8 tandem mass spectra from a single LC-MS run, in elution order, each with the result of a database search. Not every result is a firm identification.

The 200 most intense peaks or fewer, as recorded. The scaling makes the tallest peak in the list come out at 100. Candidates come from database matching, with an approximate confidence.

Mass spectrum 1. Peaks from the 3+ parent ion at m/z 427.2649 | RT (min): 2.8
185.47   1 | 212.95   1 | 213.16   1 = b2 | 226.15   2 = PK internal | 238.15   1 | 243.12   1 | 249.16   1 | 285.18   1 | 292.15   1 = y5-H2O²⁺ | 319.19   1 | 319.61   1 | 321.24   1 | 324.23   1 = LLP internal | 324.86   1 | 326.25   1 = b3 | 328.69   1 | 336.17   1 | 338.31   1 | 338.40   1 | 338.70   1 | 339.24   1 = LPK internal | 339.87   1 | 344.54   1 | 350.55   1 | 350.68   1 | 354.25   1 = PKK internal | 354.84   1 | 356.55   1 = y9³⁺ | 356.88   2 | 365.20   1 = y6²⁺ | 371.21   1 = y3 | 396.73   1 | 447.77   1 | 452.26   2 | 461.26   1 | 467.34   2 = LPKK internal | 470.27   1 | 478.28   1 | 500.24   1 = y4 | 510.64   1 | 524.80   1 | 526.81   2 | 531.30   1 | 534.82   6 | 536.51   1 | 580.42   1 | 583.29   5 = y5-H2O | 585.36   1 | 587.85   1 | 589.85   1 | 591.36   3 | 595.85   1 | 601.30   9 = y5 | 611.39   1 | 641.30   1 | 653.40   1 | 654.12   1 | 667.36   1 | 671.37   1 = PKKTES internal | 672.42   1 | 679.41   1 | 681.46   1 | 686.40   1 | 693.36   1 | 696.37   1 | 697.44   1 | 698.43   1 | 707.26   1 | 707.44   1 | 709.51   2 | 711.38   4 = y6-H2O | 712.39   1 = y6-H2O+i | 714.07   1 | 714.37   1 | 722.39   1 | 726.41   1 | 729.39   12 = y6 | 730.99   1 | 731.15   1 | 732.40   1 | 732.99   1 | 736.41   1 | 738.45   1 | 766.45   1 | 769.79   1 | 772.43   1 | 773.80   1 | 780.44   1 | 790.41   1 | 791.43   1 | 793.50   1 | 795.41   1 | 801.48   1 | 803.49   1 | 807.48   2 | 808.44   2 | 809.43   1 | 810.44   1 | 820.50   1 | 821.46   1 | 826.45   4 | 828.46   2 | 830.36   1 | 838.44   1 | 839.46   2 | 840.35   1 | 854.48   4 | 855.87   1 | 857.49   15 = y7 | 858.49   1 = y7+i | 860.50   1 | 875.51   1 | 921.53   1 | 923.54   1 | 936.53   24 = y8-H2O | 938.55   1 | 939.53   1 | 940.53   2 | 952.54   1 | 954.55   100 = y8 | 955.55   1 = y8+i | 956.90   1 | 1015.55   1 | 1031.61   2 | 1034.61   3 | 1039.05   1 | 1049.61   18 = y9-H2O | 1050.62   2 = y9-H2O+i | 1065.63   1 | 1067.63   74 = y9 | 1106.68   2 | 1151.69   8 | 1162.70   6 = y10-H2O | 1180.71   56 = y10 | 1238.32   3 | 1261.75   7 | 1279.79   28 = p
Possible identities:
1) VLLPKKTESHK (99%)
PTMs: none | Formula: C58H102N16O16 | Backbone bonds with an ion: 8 of 10 | Order not fixed by the main ion series: S9-K11

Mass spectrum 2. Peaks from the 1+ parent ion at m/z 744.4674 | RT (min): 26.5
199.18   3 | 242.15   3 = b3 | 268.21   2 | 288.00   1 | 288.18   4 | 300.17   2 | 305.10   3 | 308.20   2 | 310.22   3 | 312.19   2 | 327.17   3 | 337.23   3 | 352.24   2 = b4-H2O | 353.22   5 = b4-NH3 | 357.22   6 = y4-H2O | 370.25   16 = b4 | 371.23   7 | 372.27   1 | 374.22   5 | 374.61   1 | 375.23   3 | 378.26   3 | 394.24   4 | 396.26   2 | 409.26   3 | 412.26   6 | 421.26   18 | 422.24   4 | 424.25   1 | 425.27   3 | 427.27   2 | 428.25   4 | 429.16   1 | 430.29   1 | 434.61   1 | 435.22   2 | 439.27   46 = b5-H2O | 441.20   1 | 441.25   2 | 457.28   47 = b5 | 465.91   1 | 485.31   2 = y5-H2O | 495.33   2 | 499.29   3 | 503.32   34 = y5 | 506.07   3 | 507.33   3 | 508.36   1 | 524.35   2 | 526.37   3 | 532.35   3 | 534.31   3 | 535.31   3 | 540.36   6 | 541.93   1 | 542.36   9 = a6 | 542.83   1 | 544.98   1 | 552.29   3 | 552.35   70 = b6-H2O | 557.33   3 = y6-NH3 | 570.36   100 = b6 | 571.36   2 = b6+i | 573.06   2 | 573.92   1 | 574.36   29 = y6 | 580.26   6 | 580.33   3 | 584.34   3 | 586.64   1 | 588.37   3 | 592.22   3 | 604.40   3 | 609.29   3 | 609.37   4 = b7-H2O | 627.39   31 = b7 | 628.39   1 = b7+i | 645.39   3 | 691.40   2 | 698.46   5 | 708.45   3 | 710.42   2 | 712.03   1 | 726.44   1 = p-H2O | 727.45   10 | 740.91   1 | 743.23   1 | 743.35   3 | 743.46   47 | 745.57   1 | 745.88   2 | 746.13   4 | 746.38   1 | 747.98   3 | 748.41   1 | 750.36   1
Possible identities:
1) GLAKSIGV (95%)
PTMs: none | Formula: C33H61N9O10 | Backbone bonds with an ion: 6 of 7 | Order not fixed by the main ion series: G1-L2

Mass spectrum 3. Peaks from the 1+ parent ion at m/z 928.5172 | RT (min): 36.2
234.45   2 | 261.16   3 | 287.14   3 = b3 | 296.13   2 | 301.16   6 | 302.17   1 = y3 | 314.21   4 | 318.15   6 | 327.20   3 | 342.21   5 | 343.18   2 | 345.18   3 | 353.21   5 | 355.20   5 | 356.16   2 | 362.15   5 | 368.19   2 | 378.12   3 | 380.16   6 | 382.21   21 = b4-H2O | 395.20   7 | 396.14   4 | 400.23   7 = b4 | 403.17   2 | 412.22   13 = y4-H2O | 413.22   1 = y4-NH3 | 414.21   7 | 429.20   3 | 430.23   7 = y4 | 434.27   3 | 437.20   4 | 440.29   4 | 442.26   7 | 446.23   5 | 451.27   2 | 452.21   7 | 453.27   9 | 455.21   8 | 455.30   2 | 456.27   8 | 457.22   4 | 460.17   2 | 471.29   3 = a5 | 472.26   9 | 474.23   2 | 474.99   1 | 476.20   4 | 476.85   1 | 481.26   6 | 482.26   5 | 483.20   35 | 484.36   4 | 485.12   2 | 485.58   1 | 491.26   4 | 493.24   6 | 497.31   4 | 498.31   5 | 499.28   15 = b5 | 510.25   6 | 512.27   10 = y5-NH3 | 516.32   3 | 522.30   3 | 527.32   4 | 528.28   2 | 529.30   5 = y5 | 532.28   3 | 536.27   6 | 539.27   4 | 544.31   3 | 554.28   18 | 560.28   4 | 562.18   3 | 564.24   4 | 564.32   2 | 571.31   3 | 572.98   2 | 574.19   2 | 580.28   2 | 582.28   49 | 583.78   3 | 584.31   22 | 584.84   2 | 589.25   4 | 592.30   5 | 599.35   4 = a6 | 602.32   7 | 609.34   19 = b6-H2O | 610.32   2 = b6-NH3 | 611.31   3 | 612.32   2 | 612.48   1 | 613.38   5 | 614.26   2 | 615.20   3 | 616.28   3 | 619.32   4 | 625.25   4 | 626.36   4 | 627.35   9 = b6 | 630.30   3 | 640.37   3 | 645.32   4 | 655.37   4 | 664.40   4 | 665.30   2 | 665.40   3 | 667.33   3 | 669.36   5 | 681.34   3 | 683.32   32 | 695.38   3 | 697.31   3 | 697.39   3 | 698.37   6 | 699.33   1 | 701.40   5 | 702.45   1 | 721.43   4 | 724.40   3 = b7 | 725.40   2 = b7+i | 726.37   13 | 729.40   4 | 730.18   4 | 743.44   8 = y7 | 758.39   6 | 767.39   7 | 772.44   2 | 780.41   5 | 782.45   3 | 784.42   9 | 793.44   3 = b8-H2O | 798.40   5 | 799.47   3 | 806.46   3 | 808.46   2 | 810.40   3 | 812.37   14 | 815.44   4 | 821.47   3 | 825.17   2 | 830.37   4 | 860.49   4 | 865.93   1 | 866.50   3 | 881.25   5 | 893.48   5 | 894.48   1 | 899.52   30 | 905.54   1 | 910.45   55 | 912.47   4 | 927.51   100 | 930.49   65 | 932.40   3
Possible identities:
1) GQTLVQPSV (95%)
PTMs: none | Formula: C40H69N11O14 | Backbone bonds with an ion: 6 of 8 | Order not fixed by the main ion series: G1-Q2, S8-V9

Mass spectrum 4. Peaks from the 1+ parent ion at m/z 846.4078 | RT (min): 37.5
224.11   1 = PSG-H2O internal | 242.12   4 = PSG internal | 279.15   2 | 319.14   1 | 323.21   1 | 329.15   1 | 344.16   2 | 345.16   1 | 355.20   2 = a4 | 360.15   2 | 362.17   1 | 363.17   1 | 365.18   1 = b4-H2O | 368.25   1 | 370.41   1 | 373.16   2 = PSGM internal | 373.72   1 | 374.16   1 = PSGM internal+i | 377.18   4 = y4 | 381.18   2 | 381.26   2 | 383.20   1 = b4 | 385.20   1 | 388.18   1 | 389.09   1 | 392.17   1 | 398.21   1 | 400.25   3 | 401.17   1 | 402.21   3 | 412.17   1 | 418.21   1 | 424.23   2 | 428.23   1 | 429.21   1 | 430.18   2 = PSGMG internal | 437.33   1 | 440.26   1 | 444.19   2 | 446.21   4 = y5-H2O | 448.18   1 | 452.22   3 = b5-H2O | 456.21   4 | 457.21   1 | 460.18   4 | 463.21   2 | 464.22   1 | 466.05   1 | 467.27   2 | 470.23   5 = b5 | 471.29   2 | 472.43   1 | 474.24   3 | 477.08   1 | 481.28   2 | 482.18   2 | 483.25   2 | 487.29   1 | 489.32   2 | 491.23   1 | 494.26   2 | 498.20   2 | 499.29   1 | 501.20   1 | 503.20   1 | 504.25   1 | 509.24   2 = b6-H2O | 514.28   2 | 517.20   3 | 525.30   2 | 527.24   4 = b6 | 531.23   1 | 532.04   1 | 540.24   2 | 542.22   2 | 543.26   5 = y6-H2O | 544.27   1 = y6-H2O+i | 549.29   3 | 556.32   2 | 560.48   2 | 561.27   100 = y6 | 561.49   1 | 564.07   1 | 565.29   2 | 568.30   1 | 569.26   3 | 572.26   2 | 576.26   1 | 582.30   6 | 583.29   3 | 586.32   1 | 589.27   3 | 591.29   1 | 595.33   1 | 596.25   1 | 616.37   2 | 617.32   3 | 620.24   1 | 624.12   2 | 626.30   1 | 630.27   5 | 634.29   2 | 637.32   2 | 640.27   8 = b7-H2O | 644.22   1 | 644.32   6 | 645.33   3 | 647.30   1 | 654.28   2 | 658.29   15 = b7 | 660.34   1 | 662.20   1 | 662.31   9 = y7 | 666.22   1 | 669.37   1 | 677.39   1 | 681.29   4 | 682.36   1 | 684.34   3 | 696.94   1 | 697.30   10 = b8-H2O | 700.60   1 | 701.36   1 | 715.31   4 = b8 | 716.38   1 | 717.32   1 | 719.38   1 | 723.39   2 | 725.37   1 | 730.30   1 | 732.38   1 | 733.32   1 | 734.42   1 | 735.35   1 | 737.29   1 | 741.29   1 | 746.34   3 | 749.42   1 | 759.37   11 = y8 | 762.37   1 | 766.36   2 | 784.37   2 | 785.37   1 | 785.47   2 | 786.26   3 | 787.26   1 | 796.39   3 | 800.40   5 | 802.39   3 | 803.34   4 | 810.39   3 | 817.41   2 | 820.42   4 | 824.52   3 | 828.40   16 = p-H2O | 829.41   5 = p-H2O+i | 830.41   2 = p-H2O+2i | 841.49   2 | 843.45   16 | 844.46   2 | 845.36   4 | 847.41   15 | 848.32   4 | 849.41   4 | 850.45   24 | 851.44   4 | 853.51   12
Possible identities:
1) SPTPSGMGL (98%)
PTMs: none | Formula: C35H59N9O13S | Backbone bonds with an ion: 8 of 8 | Order not fixed by the main ion series: none

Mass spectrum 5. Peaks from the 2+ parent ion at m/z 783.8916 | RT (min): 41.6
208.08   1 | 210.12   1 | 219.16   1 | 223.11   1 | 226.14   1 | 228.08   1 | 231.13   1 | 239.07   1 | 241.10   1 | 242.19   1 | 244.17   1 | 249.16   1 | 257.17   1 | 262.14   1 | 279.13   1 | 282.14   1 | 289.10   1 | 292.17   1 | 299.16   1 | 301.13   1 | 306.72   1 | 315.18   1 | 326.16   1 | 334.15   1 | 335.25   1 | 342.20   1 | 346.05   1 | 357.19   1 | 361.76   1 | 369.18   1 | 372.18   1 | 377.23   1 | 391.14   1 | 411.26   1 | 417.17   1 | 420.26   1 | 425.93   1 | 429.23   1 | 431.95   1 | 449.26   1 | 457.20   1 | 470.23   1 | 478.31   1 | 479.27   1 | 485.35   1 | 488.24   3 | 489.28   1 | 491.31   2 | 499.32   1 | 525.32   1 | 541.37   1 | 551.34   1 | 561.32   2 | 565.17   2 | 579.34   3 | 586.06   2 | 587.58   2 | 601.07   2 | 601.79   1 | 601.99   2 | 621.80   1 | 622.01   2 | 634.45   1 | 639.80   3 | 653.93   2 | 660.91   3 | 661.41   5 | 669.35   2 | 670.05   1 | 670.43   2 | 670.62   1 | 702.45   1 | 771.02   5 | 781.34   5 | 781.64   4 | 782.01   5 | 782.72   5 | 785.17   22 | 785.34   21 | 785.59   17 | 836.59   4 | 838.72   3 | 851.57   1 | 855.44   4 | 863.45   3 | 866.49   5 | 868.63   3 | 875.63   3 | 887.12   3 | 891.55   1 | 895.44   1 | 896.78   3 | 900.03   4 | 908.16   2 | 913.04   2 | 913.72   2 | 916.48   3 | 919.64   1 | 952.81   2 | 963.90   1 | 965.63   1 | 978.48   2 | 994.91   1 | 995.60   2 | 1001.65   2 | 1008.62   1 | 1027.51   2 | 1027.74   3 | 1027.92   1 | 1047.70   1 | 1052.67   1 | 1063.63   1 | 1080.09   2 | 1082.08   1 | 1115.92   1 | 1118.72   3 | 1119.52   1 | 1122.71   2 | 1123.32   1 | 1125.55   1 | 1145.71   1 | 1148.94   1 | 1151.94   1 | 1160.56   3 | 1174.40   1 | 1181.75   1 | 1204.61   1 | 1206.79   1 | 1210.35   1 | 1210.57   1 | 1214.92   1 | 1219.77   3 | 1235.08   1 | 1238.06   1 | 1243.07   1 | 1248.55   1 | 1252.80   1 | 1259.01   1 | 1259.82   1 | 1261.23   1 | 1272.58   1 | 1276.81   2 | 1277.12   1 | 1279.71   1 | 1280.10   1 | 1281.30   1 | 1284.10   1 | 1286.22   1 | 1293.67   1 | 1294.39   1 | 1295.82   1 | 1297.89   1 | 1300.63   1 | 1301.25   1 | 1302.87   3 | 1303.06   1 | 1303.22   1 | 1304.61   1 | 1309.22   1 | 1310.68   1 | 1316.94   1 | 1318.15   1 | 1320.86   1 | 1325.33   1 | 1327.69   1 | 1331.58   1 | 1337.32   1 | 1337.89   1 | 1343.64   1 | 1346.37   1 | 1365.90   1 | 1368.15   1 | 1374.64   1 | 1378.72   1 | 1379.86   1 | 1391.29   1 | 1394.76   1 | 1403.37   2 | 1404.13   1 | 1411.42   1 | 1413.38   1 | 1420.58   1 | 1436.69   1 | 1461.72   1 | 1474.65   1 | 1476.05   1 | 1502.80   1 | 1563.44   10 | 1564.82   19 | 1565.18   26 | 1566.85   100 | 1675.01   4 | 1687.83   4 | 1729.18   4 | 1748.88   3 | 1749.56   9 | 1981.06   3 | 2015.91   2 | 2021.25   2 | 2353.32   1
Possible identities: no reliable match

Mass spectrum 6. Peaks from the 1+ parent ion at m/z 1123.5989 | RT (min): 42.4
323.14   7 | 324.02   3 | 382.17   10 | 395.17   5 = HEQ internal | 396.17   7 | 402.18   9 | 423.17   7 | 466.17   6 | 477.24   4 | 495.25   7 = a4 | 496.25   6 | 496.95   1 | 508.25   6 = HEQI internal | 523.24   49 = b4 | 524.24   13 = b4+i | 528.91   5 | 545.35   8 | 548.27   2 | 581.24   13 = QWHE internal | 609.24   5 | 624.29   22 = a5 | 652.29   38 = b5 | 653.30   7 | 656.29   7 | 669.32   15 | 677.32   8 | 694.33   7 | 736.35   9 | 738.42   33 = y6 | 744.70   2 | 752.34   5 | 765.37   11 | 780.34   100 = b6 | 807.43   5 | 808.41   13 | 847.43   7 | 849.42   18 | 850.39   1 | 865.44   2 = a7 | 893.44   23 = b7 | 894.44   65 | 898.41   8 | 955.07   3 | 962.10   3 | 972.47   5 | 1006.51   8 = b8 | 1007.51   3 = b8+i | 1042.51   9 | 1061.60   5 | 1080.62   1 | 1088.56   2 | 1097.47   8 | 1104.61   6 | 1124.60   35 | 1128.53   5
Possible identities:
1) AQWHEQILV (95%)
PTMs: none | Formula: C52H78N14O14 | Backbone bonds with an ion: 6 of 8 | Order not fixed by the main ion series: A1-W3

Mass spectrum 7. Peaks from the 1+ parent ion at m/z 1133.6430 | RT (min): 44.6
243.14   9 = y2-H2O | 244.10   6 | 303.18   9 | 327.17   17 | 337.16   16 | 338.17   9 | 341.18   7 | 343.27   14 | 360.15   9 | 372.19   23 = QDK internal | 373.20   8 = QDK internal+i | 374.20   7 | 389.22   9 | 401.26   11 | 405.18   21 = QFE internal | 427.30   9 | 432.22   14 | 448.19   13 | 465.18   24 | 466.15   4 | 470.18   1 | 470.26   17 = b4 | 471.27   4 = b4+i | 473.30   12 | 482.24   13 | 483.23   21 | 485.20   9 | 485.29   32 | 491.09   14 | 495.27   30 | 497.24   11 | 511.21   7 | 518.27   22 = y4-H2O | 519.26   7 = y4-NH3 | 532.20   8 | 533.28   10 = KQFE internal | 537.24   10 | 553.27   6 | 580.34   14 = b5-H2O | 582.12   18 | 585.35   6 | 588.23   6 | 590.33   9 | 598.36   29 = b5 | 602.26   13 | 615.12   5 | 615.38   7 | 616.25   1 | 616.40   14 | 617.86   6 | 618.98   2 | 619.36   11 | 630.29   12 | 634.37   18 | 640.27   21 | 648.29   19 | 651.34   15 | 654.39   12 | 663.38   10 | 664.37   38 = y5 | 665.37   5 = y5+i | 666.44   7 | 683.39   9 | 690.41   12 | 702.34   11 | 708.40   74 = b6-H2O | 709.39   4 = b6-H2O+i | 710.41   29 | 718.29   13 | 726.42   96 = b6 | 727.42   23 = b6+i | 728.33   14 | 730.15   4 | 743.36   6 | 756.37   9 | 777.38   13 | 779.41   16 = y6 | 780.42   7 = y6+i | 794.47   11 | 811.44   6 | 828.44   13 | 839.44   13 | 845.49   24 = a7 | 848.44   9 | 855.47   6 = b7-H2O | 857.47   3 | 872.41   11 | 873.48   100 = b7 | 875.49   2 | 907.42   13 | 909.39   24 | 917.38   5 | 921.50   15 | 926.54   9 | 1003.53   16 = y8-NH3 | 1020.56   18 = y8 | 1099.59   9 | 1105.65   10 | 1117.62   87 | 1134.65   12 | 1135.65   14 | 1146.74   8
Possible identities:
1) LLQDKQFEL (95%)
PTMs: none | Formula: C52H84N12O16 | Backbone bonds with an ion: 6 of 8 | Order not fixed by the main ion series: L2-Q3, E8-L9

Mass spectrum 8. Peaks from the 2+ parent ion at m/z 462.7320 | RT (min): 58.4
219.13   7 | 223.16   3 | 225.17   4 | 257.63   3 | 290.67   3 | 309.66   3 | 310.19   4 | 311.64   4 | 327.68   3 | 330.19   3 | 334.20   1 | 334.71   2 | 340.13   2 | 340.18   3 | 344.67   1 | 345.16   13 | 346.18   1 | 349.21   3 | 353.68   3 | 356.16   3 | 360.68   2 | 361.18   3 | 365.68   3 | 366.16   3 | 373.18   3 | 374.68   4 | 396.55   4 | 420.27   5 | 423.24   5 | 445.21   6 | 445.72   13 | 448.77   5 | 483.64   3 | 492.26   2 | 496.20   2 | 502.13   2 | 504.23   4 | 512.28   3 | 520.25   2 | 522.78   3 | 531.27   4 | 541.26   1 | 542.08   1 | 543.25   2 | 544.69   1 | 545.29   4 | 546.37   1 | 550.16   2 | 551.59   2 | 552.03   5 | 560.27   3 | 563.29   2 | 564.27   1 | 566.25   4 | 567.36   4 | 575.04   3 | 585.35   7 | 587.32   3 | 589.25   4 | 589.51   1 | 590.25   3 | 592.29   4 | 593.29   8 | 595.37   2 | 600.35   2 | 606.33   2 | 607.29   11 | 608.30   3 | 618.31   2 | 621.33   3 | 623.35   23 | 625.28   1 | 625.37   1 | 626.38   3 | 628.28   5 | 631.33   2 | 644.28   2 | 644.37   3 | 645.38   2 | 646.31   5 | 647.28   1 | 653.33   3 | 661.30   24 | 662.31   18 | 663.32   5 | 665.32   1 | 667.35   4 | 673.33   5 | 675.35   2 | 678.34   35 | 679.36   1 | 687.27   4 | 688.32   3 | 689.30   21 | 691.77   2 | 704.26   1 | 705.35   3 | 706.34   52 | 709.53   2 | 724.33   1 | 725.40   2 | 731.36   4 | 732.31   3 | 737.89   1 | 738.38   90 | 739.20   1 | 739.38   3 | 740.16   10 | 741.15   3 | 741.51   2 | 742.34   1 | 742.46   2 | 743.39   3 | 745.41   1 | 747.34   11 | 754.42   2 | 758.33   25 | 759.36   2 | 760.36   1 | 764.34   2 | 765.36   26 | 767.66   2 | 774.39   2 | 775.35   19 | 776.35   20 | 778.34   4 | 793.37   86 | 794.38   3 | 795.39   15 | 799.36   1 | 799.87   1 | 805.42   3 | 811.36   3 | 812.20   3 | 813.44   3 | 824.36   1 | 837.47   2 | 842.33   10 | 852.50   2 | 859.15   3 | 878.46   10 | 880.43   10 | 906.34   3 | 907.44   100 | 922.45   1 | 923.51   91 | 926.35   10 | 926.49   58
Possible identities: no reliable match

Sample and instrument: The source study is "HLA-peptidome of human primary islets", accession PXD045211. The origin of the sample is Homo sapiens. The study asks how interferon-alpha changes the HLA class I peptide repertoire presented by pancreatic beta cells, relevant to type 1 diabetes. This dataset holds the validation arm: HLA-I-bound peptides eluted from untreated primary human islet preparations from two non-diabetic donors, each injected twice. Sample details: material: pancreatic islets; clinical group: non-diabetic donor; treatment: none (untreated); extract: HLA class I-bound peptides (W6/32 immunoprecipitation). The peptides were measured without protease digestion. The experiment used timsTOF SCP as its mass spectrometer.